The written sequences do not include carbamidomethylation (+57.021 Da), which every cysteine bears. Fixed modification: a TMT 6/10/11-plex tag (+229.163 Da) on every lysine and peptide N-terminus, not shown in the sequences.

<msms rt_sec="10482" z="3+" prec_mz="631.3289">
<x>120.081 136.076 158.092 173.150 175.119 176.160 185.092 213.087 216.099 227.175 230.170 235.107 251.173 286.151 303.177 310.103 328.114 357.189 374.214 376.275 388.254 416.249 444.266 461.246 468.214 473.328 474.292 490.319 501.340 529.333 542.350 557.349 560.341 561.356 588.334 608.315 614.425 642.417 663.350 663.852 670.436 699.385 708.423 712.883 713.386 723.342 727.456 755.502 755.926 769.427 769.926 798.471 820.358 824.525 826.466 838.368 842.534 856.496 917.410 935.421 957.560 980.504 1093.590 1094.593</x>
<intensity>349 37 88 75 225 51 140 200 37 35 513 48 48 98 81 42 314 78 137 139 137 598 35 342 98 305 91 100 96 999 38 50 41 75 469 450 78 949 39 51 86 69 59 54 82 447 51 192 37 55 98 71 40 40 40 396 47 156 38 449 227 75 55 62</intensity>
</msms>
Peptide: WLLLSDPDDFSAGAR, very strong
Mods: only the fixed ones
Formula: C83[13C]4H131N20[15N]O26
Calculated mass: 1890.9679 Da
Cleavages seen: 13 of 14
Protein: Dysferlin (DYSF, O75923)
Neutral mass: 1890.965 Da
Assignments: 529.33 = b2, 642.42 = b3, 416.25 = b1, 230.17 = tag ion, 608.32 = y6, 935.42 = y9, 723.34 = y7, 838.37 = y8, 120.08 = immonium F, 461.25 = y5, 328.11 = internal DPD, 957.56 = b6, 175.12 = y1, 213.09 = internal DP, 755.50 = b4, 185.09 = internal DP-28, 374.21 = y4, 388.25 = a1, 286.15 = y3-17, 468.21 = y9^2+, 501.34 = a2, 158.09 = y1-17, 303.18 = y3, 614.43 = a3, 357.19 = y4-17, 235.11 = internal FS, 842.53 = b5, 824.53 = b5-18, 820.36 = y8-18, 917.41 = y9-18, 216.10 = internal SAG, 227.18 = internal LL

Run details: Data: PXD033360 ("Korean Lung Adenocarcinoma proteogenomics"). Sample from Homo sapiens. Experimental condition: material: lung tissue; clinical group: never-smoker lung adenocarcinoma without EGFR or ALK alteration; extract: tryptic peptides, high-pH reversed-phase fraction, global proteome; fraction: 15. The digesting enzyme was trypsin. Spectra were recorded on Q Exactive using HCD fragmentation.